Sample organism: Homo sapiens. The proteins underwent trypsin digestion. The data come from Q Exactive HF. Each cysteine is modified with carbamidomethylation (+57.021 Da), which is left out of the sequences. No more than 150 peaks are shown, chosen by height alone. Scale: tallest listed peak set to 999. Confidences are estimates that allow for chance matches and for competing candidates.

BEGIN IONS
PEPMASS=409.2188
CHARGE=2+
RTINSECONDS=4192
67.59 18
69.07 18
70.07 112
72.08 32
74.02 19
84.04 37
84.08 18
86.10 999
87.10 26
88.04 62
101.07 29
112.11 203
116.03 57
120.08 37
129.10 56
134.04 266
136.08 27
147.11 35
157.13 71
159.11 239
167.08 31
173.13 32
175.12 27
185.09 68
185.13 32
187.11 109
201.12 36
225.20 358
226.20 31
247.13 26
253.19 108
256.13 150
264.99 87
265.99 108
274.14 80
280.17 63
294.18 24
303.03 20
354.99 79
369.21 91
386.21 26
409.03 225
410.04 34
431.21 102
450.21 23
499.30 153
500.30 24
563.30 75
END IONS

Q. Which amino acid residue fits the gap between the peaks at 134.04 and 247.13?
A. The gap comes to 113.09. The residue that fits is leucine or isoleucine (L/I), residue mass 113.08.

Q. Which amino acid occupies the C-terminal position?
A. D (aspartate).

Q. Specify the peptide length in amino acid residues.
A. Residues: 8.

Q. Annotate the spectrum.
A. 134.04 -> y1, 247.13 -> y2, 431.21 -> y4, 187.11 -> b2, 274.14 -> b3, 116.03 -> y1-H2O, 256.13 -> b3-H2O, 369.21 -> b4-H2O, 159.11 -> a2, 167.08 -> PS-H2O internal, 173.13 -> SL-CO internal, 185.09 -> PS internal, 201.12 -> SL internal, 70.07 -> P immonium, 72.08 -> V immonium, 86.10 -> L/I immonium, 88.04 -> D immonium, 87.10 -> L/I immonium M+1

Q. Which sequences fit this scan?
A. SVSLPSLD
ID confidence: good, 95%

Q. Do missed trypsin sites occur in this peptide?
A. No.